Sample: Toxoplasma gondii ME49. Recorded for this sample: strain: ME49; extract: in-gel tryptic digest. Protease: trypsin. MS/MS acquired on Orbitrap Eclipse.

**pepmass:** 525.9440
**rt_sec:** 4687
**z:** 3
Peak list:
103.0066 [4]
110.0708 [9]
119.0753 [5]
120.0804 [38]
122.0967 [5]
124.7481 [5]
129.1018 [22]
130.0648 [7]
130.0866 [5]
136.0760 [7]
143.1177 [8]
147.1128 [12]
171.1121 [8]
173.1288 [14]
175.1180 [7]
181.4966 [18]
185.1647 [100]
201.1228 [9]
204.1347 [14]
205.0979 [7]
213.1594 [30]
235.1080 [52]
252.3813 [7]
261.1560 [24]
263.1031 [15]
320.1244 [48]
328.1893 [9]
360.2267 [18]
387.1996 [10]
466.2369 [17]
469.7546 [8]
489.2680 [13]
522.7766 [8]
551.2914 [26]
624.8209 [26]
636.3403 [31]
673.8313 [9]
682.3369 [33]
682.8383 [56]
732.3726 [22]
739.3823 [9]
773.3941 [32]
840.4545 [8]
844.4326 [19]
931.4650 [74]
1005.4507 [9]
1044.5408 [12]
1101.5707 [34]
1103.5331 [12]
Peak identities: 147.1128 (y(1) +K); 204.1347 (y(2) +G); 261.1560 (y(3) +G); 360.2267 (y(4) +V); 489.2680 (y(5) +E); 636.3403 (y(6) +F); 773.3941 (y(7) +H); 387.1996 (y(7)^2); 844.4326 (y(8) +A); 931.4650 (y(9) +S); 466.2369 (y(9)^2); 1044.5408 (y(10) +L); 522.7766 (y(10)^2); 1101.5707 (y(11) +G); 551.2914 (y(11)^2); 624.8209 (y(12)^2 +F); 682.3369 (y(13)^2 +D); 213.1594 (b(2) +IV); 328.1893 (b(3) +D); 129.1018 (y(1)-18); 130.0866 (y(1)-17); 673.8313 (y(13)-17^2); 185.1647 (a(2)); 143.1177 (internal GL-28); 171.1121 (internal GL); 173.1288 (internal LS-28); 201.1228 (internal LS); 205.0979 (internal FG); 235.1080 (internal DF-28); 263.1031 (internal DF); 320.1244 (internal DFG); 110.0708 (immonium H); 120.0804 (immonium F)
Peptide matches:
* IVDFGLSAHFEVGGK, 99%
Share of listed intensity explained: 81%; Backbone bonds with an ion: 13 of 14; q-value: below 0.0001; Protein: Calcium-dependent protein kinase 1 (CDPK3, A0A125YQG4); Protein positions: 218-232; Protein's organism: Toxoplasma gondii; Precursor neutral mass: 1574.810 Da